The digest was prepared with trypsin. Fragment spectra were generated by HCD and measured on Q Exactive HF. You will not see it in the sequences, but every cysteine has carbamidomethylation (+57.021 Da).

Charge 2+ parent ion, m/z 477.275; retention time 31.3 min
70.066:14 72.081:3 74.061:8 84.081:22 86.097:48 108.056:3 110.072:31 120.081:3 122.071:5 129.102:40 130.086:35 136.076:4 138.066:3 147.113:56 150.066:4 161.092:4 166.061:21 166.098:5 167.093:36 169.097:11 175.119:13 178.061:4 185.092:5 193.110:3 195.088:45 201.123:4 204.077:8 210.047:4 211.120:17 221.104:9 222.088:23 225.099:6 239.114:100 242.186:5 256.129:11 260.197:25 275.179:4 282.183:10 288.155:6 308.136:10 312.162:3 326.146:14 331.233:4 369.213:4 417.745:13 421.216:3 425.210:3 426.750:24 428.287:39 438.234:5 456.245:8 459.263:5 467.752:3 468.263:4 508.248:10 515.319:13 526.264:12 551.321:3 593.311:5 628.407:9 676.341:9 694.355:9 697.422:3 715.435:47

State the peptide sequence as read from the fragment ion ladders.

The precursor m/z of 477.275 at charge 2+ translates to a neutral mass of 952.535 Da.

y ladder, read from the C-terminal end, beginning with water plus a proton (19.018):
y1 147.113: +128.095 = K
y2 260.197: +113.084 = L/I
y3 331.233: +71.036 = A
y4 428.287: +97.054 = P
y5 515.319: +87.032 = S
y6 628.407: +113.088 = L/I
y7 715.435: +87.028 = S
Step from the last y ion to MH+: 238.11 = a gap that may be H + T (this step gives no order)

b ions in order from the N-terminus, measured from a proton (1.007):
b2 239.114: +238.107 = a gap that may be H + T (this step gives no order)
b3 326.146: +87.032 = S
b5 526.264: +200.118 = a gap that may be L/I + S, or T + V (this step gives no order)
b7 694.355: +168.091 = a gap that may be A + P (this step gives no order)
Going from the last b ion to the whole peptide (MH+ minus water): 241.18 = a gap that may be K + L/I (this step gives no order)

That gives {238.107}SLSPALK; these steps do not settle the rest. Mass does not tell L from I, so L stands for either.

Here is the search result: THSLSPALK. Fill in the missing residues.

238.107: TH, 238.107 by calculation
Peptide mass: 952.534 Da (calculated).

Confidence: very high, 99%
Peak labels:
m/z 70.066: immonium P
m/z 74.061: a1
m/z 84.081: immonium K-NH3
m/z 86.097: immonium L/I
m/z 110.072: immonium H
m/z 129.102: y1-H2O
m/z 130.086: y1-NH3
m/z 147.113: y1
m/z 169.097: int PA
m/z 185.092: int SP
m/z 201.123: int SL
m/z 211.120: a2
m/z 221.104: b2-H2O
m/z 225.099: int HS
m/z 239.114: b2
m/z 242.186: y2-H2O
m/z 256.129: int SPA
m/z 260.197: y2
m/z 282.183: int PAL
m/z 288.155: int SLS
m/z 308.136: b3-H2O
m/z 312.162: b6 2+
m/z 326.146: b3
m/z 331.233: y3
m/z 369.213: int LSPA
m/z 417.745: y8-H2O 2+
m/z 421.216: b4-H2O
m/z 426.750: y8 2+
m/z 428.287: y4
m/z 468.263: precursor-H2O 2+
m/z 508.248: b5-H2O
m/z 515.319: y5
m/z 526.264: b5
m/z 628.407: y6
m/z 676.341: b7-H2O
m/z 694.355: b7
m/z 697.422: y7-H2O
m/z 715.435: y7